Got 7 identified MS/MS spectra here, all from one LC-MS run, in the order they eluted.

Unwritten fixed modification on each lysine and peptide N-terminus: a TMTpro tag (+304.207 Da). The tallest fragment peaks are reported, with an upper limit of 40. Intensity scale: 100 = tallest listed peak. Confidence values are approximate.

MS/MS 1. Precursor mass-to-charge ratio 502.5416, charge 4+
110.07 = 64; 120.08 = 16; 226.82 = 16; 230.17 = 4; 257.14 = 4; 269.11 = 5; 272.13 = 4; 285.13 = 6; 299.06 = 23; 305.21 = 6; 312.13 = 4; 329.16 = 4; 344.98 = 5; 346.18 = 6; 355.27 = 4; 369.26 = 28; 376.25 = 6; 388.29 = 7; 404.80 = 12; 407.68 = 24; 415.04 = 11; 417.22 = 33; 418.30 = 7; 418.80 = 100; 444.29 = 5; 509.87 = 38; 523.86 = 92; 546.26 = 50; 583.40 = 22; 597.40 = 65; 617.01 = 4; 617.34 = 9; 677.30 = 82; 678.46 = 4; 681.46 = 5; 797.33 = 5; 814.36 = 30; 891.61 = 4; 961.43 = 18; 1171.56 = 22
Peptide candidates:
1) KVPIFHMEAGNR [99%]
Explained peaks:
110.07 = 64 = H immonium; 120.08 = 16 = F immonium; 226.82 = 16 = none; 230.17 = 4 = none; 257.14 = 4 = internal FH-CO; 269.11 = 5 = internal HM; 272.13 = 4 = y2-NH3; 285.13 = 6 = internal FH; 299.06 = 23 = none; 305.21 = 6 = cleaved tag; 312.13 = 4 = none; 329.16 = 4 = y3-NH3; 344.98 = 5 = none; 346.18 = 6 = y3; 355.27 = 4 = none; 369.26 = 28 = b1++; 376.25 = 6 = none; 388.29 = 7 = none; 404.80 = 12 = none; 407.68 = 24 = y7++; 415.04 = 11 = none; 417.22 = 33 = y4; 418.30 = 7 = none; 418.80 = 100 = b2++; 444.29 = 5 = b6+++; 509.87 = 38 = none; 523.86 = 92 = b4++; 546.26 = 50 = y5; 583.40 = 22 = none; 597.40 = 65 = b5++; 617.01 = 4 = none; 617.34 = 9 = none; 677.30 = 82 = y6; 678.46 = 4 = none; 681.46 = 5 = none; 797.33 = 5 = y7-NH3; 814.36 = 30 = y7; 891.61 = 4 = none; 961.43 = 18 = y8; 1171.56 = 22 = y10

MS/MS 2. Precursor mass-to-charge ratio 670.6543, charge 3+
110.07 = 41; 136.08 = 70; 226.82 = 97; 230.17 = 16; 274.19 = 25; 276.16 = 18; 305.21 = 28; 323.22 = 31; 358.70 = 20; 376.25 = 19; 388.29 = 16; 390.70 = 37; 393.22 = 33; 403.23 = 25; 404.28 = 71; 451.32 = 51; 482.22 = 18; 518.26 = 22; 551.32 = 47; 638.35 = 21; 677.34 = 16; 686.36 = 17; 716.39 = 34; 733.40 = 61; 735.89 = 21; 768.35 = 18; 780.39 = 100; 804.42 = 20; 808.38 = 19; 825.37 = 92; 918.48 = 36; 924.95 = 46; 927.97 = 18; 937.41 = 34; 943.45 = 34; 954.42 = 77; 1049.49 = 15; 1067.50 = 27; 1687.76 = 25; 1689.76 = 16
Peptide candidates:
1) VM(+15.99)NDYLEGSYDEVR [99%]
Explained peaks:
110.07 = 41 = none; 136.08 = 70 = Y immonium; 226.82 = 97 = none; 230.17 = 16 = none; 274.19 = 25 = y2; 276.16 = 18 = none; 305.21 = 28 = cleaved tag; 323.22 = 31 = none; 358.70 = 20 = none; 376.25 = 19 = none; 388.29 = 16 = none; 390.70 = 37 = none; 393.22 = 33 = none; 403.23 = 25 = y3; 404.28 = 71 = b1; 451.32 = 51 = none; 482.22 = 18 = none; 518.26 = 22 = y4; 551.32 = 47 = b2; 638.35 = 21 = none; 677.34 = 16 = none; 686.36 = 17 = none; 716.39 = 34 = b4-CH4SO; 733.40 = 61 = none; 735.89 = 21 = none; 768.35 = 18 = y6; 780.39 = 100 = b4; 804.42 = 20 = none; 808.38 = 19 = none; 825.37 = 92 = y7; 918.48 = 36 = none; 924.95 = 46 = none; 927.97 = 18 = none; 937.41 = 34 = none; 943.45 = 34 = b5; 954.42 = 77 = y8; 1049.49 = 15 = y9-H2O; 1067.50 = 27 = y9; 1687.76 = 25 = none; 1689.76 = 16 = none

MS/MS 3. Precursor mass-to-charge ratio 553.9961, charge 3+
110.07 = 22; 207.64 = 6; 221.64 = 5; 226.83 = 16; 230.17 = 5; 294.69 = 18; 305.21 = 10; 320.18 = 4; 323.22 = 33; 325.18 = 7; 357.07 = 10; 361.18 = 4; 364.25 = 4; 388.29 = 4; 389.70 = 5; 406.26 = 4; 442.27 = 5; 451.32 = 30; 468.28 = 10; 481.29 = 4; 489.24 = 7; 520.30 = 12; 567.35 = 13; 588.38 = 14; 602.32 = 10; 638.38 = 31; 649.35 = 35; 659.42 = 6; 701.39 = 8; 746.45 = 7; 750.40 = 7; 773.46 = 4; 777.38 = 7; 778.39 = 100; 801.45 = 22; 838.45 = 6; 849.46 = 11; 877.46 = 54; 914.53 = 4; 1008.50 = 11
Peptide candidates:
1) YVAYLSAHK [99%]
Explained peaks:
110.07 = 22 = H immonium; 207.64 = 6 = none; 221.64 = 5 = none; 226.83 = 16 = none; 230.17 = 5 = none; 294.69 = 18 = y2++; 305.21 = 10 = cleaved tag; 320.18 = 4 = none; 323.22 = 33 = none; 325.18 = 7 = none; 357.07 = 10 = none; 361.18 = 4 = none; 364.25 = 4 = none; 388.29 = 4 = none; 389.70 = 5 = none; 406.26 = 4 = none; 442.27 = 5 = none; 451.32 = 30 = y1; 468.28 = 10 = b1; 481.29 = 4 = none; 489.24 = 7 = none; 520.30 = 12 = none; 567.35 = 13 = b2; 588.38 = 14 = y2; 602.32 = 10 = none; 638.38 = 31 = b3; 649.35 = 35 = none; 659.42 = 6 = y3; 701.39 = 8 = none; 746.45 = 7 = y4; 750.40 = 7 = none; 773.46 = 4 = a4; 777.38 = 7 = none; 778.39 = 100 = none; 801.45 = 22 = b4; 838.45 = 6 = none; 849.46 = 11 = none; 877.46 = 54 = none; 914.53 = 4 = b5; 1008.50 = 11 = none

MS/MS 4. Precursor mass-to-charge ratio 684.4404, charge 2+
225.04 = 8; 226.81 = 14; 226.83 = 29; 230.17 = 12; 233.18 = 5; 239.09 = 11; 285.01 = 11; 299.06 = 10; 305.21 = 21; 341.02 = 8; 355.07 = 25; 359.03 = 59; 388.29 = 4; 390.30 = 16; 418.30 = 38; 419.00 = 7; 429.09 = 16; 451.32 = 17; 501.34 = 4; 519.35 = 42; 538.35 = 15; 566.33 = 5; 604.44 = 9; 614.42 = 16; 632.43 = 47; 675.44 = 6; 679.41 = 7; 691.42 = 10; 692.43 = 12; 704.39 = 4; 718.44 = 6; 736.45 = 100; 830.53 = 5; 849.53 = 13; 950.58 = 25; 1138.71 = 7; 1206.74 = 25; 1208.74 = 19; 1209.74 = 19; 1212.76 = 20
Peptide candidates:
1) ITLPTSK [98%]
Explained peaks:
225.04 = 8 = none; 226.81 = 14 = none; 226.83 = 29 = none; 230.17 = 12 = none; 233.18 = 5 = none; 239.09 = 11 = none; 285.01 = 11 = none; 299.06 = 10 = none; 305.21 = 21 = cleaved tag; 341.02 = 8 = none; 355.07 = 25 = none; 359.03 = 59 = none; 388.29 = 4 = none; 390.30 = 16 = a1; 418.30 = 38 = b1; 419.00 = 7 = none; 429.09 = 16 = none; 451.32 = 17 = y1; 501.34 = 4 = b2-H2O; 519.35 = 42 = b2; 538.35 = 15 = y2; 566.33 = 5 = none; 604.44 = 9 = a3; 614.42 = 16 = b3-H2O; 632.43 = 47 = b3; 675.44 = 6 = p-H2O++; 679.41 = 7 = none; 691.42 = 10 = none; 692.43 = 12 = none; 704.39 = 4 = none; 718.44 = 6 = y4-H2O; 736.45 = 100 = y4; 830.53 = 5 = b5; 849.53 = 13 = y5; 950.58 = 25 = y6; 1138.71 = 7 = none; 1206.74 = 25 = none; 1208.74 = 19 = none; 1209.74 = 19 = none; 1212.76 = 20 = none

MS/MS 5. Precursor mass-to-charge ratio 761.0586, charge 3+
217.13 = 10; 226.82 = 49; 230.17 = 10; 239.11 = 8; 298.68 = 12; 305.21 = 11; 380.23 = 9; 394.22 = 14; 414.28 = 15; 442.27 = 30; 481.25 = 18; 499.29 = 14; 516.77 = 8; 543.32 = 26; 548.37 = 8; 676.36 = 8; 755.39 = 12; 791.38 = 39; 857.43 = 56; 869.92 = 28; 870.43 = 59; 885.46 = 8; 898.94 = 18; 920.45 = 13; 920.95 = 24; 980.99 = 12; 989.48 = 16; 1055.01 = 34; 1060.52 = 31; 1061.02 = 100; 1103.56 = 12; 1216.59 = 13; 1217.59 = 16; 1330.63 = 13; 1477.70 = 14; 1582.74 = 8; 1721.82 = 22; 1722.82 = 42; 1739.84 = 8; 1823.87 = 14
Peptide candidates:
1) HTPFFNGYRPQFYFR [90%]
Explained peaks:
217.13 = 10 = none; 226.82 = 49 = none; 230.17 = 10 = none; 239.11 = 8 = none; 298.68 = 12 = none; 305.21 = 11 = cleaved tag; 380.23 = 9 = none; 394.22 = 14 = b4++; 414.28 = 15 = a1; 442.27 = 30 = b1; 481.25 = 18 = none; 499.29 = 14 = none; 516.77 = 8 = none; 543.32 = 26 = b2; 548.37 = 8 = none; 676.36 = 8 = none; 755.39 = 12 = p-NH3+++; 791.38 = 39 = none; 857.43 = 56 = y6; 869.92 = 28 = y13++; 870.43 = 59 = none; 885.46 = 8 = none; 898.94 = 18 = none; 920.45 = 13 = y14++; 920.95 = 24 = y14++ isotope; 980.99 = 12 = none; 989.48 = 16 = none; 1055.01 = 34 = none; 1060.52 = 31 = none; 1061.02 = 100 = none; 1103.56 = 12 = none; 1216.59 = 13 = y9-NH3; 1217.59 = 16 = y9-NH3 isotope; 1330.63 = 13 = y10-NH3; 1477.70 = 14 = y11-NH3; 1582.74 = 8 = none; 1721.82 = 22 = y13-NH3; 1722.82 = 42 = y13-NH3 isotope; 1739.84 = 8 = none; 1823.87 = 14 = none

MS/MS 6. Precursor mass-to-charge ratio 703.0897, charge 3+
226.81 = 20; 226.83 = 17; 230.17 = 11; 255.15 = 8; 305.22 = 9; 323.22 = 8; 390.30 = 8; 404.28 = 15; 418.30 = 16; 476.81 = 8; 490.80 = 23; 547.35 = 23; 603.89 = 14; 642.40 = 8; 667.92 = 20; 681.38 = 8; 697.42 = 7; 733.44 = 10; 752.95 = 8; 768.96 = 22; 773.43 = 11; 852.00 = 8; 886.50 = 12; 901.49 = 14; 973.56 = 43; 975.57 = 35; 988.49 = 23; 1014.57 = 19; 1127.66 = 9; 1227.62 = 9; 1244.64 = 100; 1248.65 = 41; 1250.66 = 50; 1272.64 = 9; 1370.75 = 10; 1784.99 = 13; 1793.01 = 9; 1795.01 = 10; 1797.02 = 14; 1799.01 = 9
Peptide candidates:
1) KNEILQMAVLSPR [99%]
Explained peaks:
226.81 = 20 = none; 226.83 = 17 = none; 230.17 = 11 = none; 255.15 = 8 = y2-NH3; 305.22 = 9 = cleaved tag; 323.22 = 8 = none; 390.30 = 8 = none; 404.28 = 15 = none; 418.30 = 16 = none; 476.81 = 8 = none; 490.80 = 23 = b3++; 547.35 = 23 = b4++; 603.89 = 14 = b5++; 642.40 = 8 = y6; 667.92 = 20 = b6++; 681.38 = 8 = none; 697.42 = 7 = p-NH3+++; 733.44 = 10 = b7++; 752.95 = 8 = none; 768.96 = 22 = b8++; 773.43 = 11 = y7; 852.00 = 8 = none; 886.50 = 12 = none; 901.49 = 14 = y8; 973.56 = 43 = none; 975.57 = 35 = none; 988.49 = 23 = none; 1014.57 = 19 = y9; 1127.66 = 9 = y10; 1227.62 = 9 = none; 1244.64 = 100 = none; 1248.65 = 41 = none; 1250.66 = 50 = none; 1272.64 = 9 = none; 1370.75 = 10 = y12; 1784.99 = 13 = none; 1793.01 = 9 = none; 1795.01 = 10 = none; 1797.02 = 14 = none; 1799.01 = 9 = none

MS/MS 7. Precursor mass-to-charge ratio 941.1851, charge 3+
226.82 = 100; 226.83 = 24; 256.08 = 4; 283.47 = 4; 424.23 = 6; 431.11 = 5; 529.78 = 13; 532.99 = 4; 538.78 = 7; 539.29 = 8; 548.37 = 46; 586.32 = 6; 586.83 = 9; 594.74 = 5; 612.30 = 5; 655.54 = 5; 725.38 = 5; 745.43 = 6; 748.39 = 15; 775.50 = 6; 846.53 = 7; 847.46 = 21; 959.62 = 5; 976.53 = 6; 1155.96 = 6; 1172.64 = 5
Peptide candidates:
1) GWEAVQTLMGATPESLANLPK [90%]
Explained peaks:
226.82 = 100 = none; 226.83 = 24 = none; 256.08 = 4 = none; 283.47 = 4 = none; 424.23 = 6 = none; 431.11 = 5 = none; 529.78 = 13 = none; 532.99 = 4 = none; 538.78 = 7 = none; 539.29 = 8 = none; 548.37 = 46 = y2; 586.32 = 6 = none; 586.83 = 9 = none; 594.74 = 5 = none; 612.30 = 5 = internal PESLAN; 655.54 = 5 = none; 725.38 = 5 = none; 745.43 = 6 = none; 748.39 = 15 = b4; 775.50 = 6 = y4; 846.53 = 7 = y5; 847.46 = 21 = b5; 959.62 = 5 = y6; 976.53 = 6 = none; 1155.96 = 6 = none; 1172.64 = 5 = none

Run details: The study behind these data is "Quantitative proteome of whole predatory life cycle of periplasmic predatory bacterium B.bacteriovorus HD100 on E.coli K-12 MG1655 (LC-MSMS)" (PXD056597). The specimen is from Bdellovibrio bacteriovorus HD100. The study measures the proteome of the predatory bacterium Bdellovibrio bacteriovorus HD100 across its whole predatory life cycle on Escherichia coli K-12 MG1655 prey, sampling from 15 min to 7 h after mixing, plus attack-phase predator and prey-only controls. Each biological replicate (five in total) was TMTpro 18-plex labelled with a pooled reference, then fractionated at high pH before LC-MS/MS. Sample conditions: strain: HD100 and K-12 MG1655; material: cell pellet; genotype: wild type; medium: Ca/HEPES buffer. Protease used: trypsin. Tandem mass spectra were obtained on Orbitrap Fusion Lumos.